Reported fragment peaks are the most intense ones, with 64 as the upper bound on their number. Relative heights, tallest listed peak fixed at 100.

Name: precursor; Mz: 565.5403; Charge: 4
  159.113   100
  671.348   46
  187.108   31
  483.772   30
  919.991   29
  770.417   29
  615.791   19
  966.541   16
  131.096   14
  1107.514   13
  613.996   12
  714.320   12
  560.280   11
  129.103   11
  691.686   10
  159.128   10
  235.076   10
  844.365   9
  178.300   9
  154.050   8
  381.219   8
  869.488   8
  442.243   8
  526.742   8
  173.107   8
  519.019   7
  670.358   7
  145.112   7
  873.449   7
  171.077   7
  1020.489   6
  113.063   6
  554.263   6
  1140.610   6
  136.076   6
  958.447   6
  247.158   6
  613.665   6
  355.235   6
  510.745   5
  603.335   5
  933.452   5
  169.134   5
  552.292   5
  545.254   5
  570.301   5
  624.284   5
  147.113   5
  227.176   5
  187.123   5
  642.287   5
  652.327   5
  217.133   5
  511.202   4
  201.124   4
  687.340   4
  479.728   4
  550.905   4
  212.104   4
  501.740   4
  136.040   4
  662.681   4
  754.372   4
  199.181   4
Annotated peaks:
129.103,y1-H2O
147.113,y1
159.113,a2
187.108,b2
201.124,int LS
235.076,int SM[+15.9949]
442.243,y4
483.772,y9^2
519.019,y20^4
552.292,y5-H2O
560.280,b11^2
570.301,y5
613.665,y18^3
613.996,y18^3 iso1
662.681,y19^3
671.348,y6
691.686,y20^3
770.417,y7
869.488,y8
919.991,y18^2
966.541,y9
1140.610,y11
Best match: SVSM[+15.9949]GSADRVLSSPVVTQASHK
Match confidence: near certain, 99%
Protein match: Protein ESSENTIAL FOR POTEXVIRUS ACCUMULATION 1 (EXA1, Q9FMM3); Residues: 1541-1562; Taxon: Arabidopsis thaliana; Order not shown by the fragments: S1-V2, G5-L11, A19-H21

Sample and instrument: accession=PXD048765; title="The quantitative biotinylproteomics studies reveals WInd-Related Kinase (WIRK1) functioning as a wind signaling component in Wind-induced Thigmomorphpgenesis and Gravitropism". The sample was obtained from Arabidopsis thaliana. The sample: material: aerial parts; treatment: wind 4 m/s for 5 min; genotype: MKK1-TurboID transgenic. Instrument of acquisition: Orbitrap Fusion Lumos.